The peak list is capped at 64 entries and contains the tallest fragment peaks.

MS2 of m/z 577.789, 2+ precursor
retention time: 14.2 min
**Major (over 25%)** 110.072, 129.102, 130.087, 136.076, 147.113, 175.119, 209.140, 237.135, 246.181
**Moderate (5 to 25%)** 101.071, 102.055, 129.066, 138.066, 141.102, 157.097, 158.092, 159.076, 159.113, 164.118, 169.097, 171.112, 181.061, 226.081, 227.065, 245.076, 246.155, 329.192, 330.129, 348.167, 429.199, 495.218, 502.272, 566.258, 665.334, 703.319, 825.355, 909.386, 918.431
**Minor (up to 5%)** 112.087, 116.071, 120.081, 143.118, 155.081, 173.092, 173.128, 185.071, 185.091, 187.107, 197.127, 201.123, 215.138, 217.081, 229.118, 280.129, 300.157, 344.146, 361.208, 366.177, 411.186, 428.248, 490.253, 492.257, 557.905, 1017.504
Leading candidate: HVEEAVEDVK - 0.99
Modified residues: none; Explained intensity: 68%; Bonds covered: 9 of 9; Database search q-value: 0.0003; Protein match: Acetyl-coa carboxylase (ACC1, B7G7S4); Residues: 619-628; Species: Phaeodactylum tricornutum; Neutral mass: 1153.563 Da
Ions assigned: 147.113 = y1 +K; 246.181 = y2 +V; 361.208 = y3 +D; 490.253 = y4 +E; 918.431 = y8; 1017.504 = y9 +V; 237.135 = b2 +HV; 366.177 = b3 +E; 495.218 = b4 +E; 566.258 = b5 +A; 665.334 = b6 +V; 909.386 = b8 +ED; 129.102 = y1-H2O; 130.087 = y1-NH3; 348.167 = b3-H2O; 209.140 = a2; 143.118 = internal AV-CO; 171.112 = internal AV; 201.123 = internal VE-CO; 217.081 = internal ED-CO; 227.065 = internal ED-H2O; 229.118 = internal VE; 245.076 = internal ED; 300.157 = internal EAV; 330.129 = internal EEA; 344.146 = internal VED; 429.199 = internal VEEA; 102.055 = imm E; 110.072 = imm H

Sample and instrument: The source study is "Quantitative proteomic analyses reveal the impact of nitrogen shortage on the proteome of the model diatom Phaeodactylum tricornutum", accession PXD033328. Source species: Phaeodactylum tricornutum. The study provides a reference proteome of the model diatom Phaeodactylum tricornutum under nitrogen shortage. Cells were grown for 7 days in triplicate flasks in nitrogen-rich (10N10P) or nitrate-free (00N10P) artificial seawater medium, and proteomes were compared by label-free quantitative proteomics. Peptides were generated by digestion with trypsin. The instrument in this experiment was Q Exactive HF; ions were fragmented by HCD.